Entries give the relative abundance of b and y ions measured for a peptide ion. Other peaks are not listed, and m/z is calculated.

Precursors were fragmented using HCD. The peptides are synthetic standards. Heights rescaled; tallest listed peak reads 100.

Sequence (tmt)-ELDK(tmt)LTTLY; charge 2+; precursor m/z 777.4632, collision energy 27
295.165 2 y2
359.213 8 b1
472.297 5 b2
472.794 7 b4²⁺
529.337 14 b5²⁺
579.860 26 b6²⁺
587.324 30 b3
630.384 60 b7²⁺
686.926 100 b8²⁺
944.582 2 b4
967.603 26 y6
1057.666 3 b5
1082.630 4 y7
1158.714 2 b6
1195.714 8 y8
1259.761 1 b7

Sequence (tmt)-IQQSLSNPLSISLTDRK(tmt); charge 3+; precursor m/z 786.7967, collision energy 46
266.692 32 y2²⁺
324.206 2 y3²⁺
343.254 100 b1
374.729 2 y4²⁺
376.276 73 y1
431.271 1 y5²⁺
471.313 93 b2
474.787 3 y6²⁺
532.377 55 y2
574.845 5 y8²⁺
599.371 76 b3
631.388 6 y9²⁺
647.404 5 y3
679.914 7 y10²⁺
686.403 88 b4
748.451 6 y4
799.488 36 b5
861.536 6 y5
886.520 31 b6
948.568 16 y6
1000.562 44 b7
1061.652 6 y7
1148.684 18 y8
1261.768 4 y9
1358.820 15 y10
1472.863 2 y11
1559.895 4 y12

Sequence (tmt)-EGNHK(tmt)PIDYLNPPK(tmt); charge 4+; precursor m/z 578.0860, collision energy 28
237.168 9 y2²⁺
285.694 100 y3²⁺
334.172 2 b4²⁺
342.203 8 b5³⁺
342.716 7 y4²⁺
359.213 2 b1
374.554 1 b6³⁺
376.276 23 y1
412.248 7 b7³⁺
450.591 47 b8³⁺
473.328 79 y2
504.945 76 b9³⁺
512.801 64 b5²⁺
530.277 3 b3
542.640 39 b10³⁺
561.327 1 b6²⁺
570.381 80 y3
580.654 87 b11³⁺
613.005 6 b12³⁺
617.869 3 b7²⁺
643.371 1 y9²⁺
667.336 1 b4
675.383 30 b8²⁺
684.424 20 y4
756.914 30 b9²⁺
813.456 35 b10²⁺
870.478 57 b11²⁺
1024.594 1 b5

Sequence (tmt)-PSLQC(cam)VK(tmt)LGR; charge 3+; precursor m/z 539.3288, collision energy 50
175.119 100 y1
232.140 23 y2
327.223 6 b1
345.224 17 y3
401.279 6 y5²⁺
414.255 86 b2
527.339 51 b3
636.381 4 b7²⁺
655.398 34 b4
702.482 4 y4
815.428 18 b5
914.497 7 b6
961.581 9 y6
1089.640 6 y7
1202.724 3 y8

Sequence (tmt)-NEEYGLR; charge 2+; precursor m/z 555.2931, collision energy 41
175.119 89 y1
288.203 5 y2
344.213 23 b1
345.224 9 y3
473.256 51 b2
508.288 53 y4
602.298 100 b3
637.330 25 y5
765.362 34 b4
766.373 18 y6
822.383 89 b5

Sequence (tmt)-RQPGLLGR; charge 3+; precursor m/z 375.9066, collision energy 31
173.116 4 y3²⁺
175.119 99 y1
193.639 35 b1²⁺
232.140 31 y2
257.669 27 b2²⁺
258.169 7 y5²⁺
306.195 3 b3²⁺
306.695 22 y6²⁺
334.706 15 b4²⁺
345.224 60 y3
386.271 28 b1
391.248 29 b5²⁺
447.790 23 b6²⁺
458.309 33 y4
476.301 28 b7²⁺
515.330 64 y5
612.383 100 y6
668.404 3 b4
740.441 10 y7
781.488 7 b5

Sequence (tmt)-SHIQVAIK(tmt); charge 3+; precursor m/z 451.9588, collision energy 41
227.634 10 b2²⁺
284.176 4 b3²⁺
317.202 24 b1
348.206 19 b4²⁺
376.276 42 y1
397.740 1 b5²⁺
454.261 100 b2
489.360 24 y2
560.397 29 y3
567.345 25 b3
659.465 9 y4
695.404 5 b4
787.524 1 y5

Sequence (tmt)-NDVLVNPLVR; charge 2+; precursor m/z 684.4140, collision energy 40
175.119 71 y1
274.187 10 y2
344.213 23 b1
459.240 100 b2
484.324 29 y4
558.308 59 b3
598.367 11 y5
671.393 88 b4
697.436 13 y6
770.461 43 b5
810.520 16 y7
884.504 59 b6
909.588 42 y8
981.557 3 b7
1024.615 9 y9

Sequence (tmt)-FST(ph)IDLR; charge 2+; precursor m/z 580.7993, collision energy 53
175.119 78 y1
288.203 100 y2
377.239 19 b1
403.230 1 y3
464.271 7 b2

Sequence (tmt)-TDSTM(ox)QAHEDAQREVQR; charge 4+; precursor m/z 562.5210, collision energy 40
175.119 31 y1
303.178 4 y2
331.218 6 b1
402.246 10 y3
423.209 27 y10³⁺
443.746 53 y7²⁺
446.245 35 b2
446.888 4 y11³⁺
501.260 24 y8²⁺
531.289 14 y4
533.277 30 b3
565.781 42 y9²⁺
634.325 100 b4
669.829 41 y11²⁺
681.296 3 b10²⁺
733.858 13 y12²⁺
781.360 13 b5
886.485 5 y7
909.419 5 b6
980.456 3 b7

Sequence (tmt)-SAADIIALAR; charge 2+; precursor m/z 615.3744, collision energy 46
175.119 40 y1
246.156 6 y2
317.202 11 b1
359.240 3 y3
388.239 8 b2
430.277 5 y4
459.276 7 b3
543.361 4 y5
574.303 100 b4
656.445 24 y6
687.387 50 b5
771.472 3 y7
800.472 14 b6
842.509 2 y8
871.509 9 b7
913.547 2 y9

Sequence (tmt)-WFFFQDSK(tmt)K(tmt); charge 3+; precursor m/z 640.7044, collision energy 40
367.270 5 y2²⁺
376.276 47 y1
410.786 100 y3²⁺
416.250 82 b1
468.300 9 y4²⁺
532.329 10 y5²⁺
563.318 57 b2
605.863 22 y6²⁺
679.398 26 y7²⁺
710.386 39 b3
733.534 5 y2
752.932 34 y8²⁺
772.919 3 b8²⁺
820.566 20 y3
857.455 16 b4
935.593 14 y4
985.513 8 b5
1063.651 10 y5
1100.540 30 b6
1187.572 4 b7
1210.720 12 y6
1357.788 6 y7
1504.856 3 y8